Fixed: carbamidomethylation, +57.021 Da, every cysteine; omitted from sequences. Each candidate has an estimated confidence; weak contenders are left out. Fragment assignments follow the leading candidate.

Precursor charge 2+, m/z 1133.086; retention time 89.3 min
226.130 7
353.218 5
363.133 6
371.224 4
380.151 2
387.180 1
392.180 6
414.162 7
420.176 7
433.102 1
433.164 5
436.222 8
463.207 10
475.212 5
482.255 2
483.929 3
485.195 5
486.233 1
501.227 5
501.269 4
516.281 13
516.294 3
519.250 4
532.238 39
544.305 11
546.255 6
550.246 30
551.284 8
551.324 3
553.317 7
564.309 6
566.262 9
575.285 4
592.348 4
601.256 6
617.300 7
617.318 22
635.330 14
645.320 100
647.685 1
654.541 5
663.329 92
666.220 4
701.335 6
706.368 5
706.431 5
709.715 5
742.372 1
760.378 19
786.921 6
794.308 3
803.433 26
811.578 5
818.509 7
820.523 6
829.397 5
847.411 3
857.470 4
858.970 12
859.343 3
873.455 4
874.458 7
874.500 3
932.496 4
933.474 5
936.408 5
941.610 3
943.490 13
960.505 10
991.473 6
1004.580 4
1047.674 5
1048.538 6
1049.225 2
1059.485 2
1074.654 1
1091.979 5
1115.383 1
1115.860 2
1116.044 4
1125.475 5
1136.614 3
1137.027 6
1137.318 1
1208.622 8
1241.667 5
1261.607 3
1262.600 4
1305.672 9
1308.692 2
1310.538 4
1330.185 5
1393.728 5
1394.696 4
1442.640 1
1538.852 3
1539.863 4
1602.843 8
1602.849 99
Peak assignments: b6-H2O = 645.320 | y15 = 1602.849 | b6 = 663.329 | b5-H2O = 532.238 | b5 = 550.246 | b7 = 760.378 | b4 = 463.207 | b9 = 960.505 | y12 = 1305.672 | y11 = 1208.622 | y7 = 818.509 | int(VYE) = 392.180 | b8 = 873.455 | y9 = 1004.580 | b12 iso1 = 1262.600 | y15-CH4SO iso1 = 1539.863 | y5 = 592.348 | b12 = 1261.607 | y15-CH4SO = 1538.852 | b7-H2O = 742.372
Peptide candidates:
1. AVYESIPLSPGM[Oxidation]GELLQFVAK	probable, 90%
Mods: oxidation on M12; Monoisotopic mass: 2264.1763 Da; Cleavages seen: 10 of 20; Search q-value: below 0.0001; Source protein: Phosphoethanolamine/phosphocholine phosphatase (PHOSPHO1, E1BCN8); Measured neutral mass: 2264.157 Da; Order not fixed by the main ion series: A1-E4, G11-M12, G13-E14, Q17-K21

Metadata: The sample derives from Bos taurus. Recorded for this sample: strain: Holstein (donor dams); material: pooled embryos; setting: developed in vivo; time: blastocyst. Proteolytic enzyme: trypsin. Run on timsTOF Pro.